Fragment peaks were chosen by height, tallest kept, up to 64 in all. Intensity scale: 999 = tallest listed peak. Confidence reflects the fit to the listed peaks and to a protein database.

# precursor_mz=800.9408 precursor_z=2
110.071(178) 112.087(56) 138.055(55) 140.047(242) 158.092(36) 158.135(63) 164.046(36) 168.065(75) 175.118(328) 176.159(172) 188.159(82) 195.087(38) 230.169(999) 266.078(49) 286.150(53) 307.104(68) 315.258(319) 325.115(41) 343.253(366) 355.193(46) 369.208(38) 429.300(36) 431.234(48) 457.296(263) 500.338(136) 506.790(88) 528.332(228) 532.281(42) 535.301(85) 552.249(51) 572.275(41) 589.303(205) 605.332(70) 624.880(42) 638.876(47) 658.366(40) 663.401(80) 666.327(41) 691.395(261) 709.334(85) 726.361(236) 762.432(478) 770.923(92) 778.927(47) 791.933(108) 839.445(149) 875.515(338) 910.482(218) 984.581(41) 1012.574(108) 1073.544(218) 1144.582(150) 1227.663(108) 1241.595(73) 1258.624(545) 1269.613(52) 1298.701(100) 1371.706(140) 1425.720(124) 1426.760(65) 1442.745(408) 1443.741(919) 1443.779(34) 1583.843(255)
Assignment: [TMT6plex]-INAYAIHGTGAQR
Conf.: very high, 99%
Also possible: none
Modifications: a TMT 6/10/11-plex tag on the N-terminus
Calculated monoisotopic mass: 1599.8684 Da
Precursor error: -0.9 ppm
Share of listed intensity explained: 68%
Bond coverage: 12 of 12
Protein match: Uncharacterized protein (NEMVEDRAFT_v1g110064, A7S9M0)
Protein positions: 131-143
Species: Nematostella vectensis
Neutral mass: 1599.867 Da
Matched peaks:
110.071(178) [H immonium] 112.087(56) [R-NH3 immonium] 138.055(55) [?] 140.047(242) [?] 158.092(36) [y1-NH3+] 158.135(63) [?] 164.046(36) [?] 168.065(75) [?] 175.118(328) [y1+] 176.159(172) [?] 188.159(82) [?] 195.087(38) [int. HG] 230.169(999) [cleaved tag] 266.078(49) [?] 286.150(53) [y2-NH3+] 307.104(68) [?] 315.258(319) [a1+] 325.115(41) [?] 343.253(366) [b1+] 355.193(46) [?] 369.208(38) [?] 429.300(36) [a2+] 431.234(48) [y4+] 457.296(263) [b2+] 500.338(136) [a3+] 506.790(88) [b7++] 528.332(228) [b3+] 532.281(42) [y5+] 535.301(85) [b8++] 552.249(51) [?] 572.275(41) [y6-NH3+] 589.303(205) [y6+] 605.332(70) [b10-H2O++] 624.880(42) [?] 638.876(47) [?] 658.366(40) [?] 663.401(80) [a4+] 666.327(41) [?] 691.395(261) [b4+] 709.334(85) [y7-NH3+] 726.361(236) [y7+] 762.432(478) [b5+] 770.923(92) [?] 778.927(47) [?] 791.933(108) [parent-H2O++] 839.445(149) [y8+] 875.515(338) [b6+] 910.482(218) [y9+] 984.581(41) [a7+] 1012.574(108) [b7+] 1073.544(218) [y10+] 1144.582(150) [y11+] 1227.663(108) [b10+] 1241.595(73) [y12-NH3+] 1258.624(545) [y12+] 1269.613(52) [?] 1298.701(100) [b11+] 1371.706(140) [?] 1425.720(124) [?] 1426.760(65) [b12+] 1442.745(408) [?] 1443.741(919) [?] 1443.779(34) [?] 1583.843(255) [?]

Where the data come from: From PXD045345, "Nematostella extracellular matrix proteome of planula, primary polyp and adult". The sample was taken from Nematostella vectensis. Digestion of the proteins employed trypsin. Instrument used: Q Exactive.